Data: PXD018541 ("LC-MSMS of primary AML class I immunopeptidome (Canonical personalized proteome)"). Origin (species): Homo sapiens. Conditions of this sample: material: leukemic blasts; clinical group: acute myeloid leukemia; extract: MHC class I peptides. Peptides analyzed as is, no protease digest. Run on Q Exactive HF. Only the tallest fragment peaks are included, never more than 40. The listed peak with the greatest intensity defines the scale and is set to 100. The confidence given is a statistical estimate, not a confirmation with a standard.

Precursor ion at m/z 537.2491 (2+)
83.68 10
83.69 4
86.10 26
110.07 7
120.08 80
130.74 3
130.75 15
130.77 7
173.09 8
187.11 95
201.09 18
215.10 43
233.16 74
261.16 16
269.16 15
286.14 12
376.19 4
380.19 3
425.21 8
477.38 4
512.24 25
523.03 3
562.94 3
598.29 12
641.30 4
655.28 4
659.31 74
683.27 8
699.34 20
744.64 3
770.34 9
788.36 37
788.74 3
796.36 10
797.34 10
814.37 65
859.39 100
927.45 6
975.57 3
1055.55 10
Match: DVAEFSSRY
Certainty: 0.99
Other contenders: none
Calculated monoisotopic mass: 1072.4825 Da | Matched intensity: 60% | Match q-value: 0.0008 | From protein: ATP-dependent RNA helicase DDX51 (DDX51, Q8N8A6) | Precursor neutral mass: 1072.484 Da | Residues the ladder does not order: D1-V2, S7-Y9
Peak labels:
83.68 10 n/a
83.69 4 n/a
86.10 26 n/a
110.07 7 n/a
120.08 80 Imm-F
130.74 3 n/a
130.75 15 n/a
130.77 7 n/a
173.09 8 int. AE-CO
187.11 95 a2
201.09 18 int. AE
215.10 43 b2
233.16 74 n/a
261.16 16 n/a
269.16 15 n/a
286.14 12 b3
376.19 4 n/a
380.19 3 n/a
425.21 8 y3
477.38 4 n/a
512.24 25 y4
523.03 3 n/a
562.94 3 n/a
598.29 12 n/a
641.30 4 y5-H2O
655.28 4 n/a
659.31 74 y5
683.27 8 n/a
699.34 20 n/a
744.64 3 n/a
770.34 9 y6-H2O
788.36 37 y6
788.74 3 n/a
796.36 10 n/a
797.34 10 n/a
814.37 65 n/a
859.39 100 y7
927.45 6 n/a
975.57 3 n/a
1055.55 10 n/a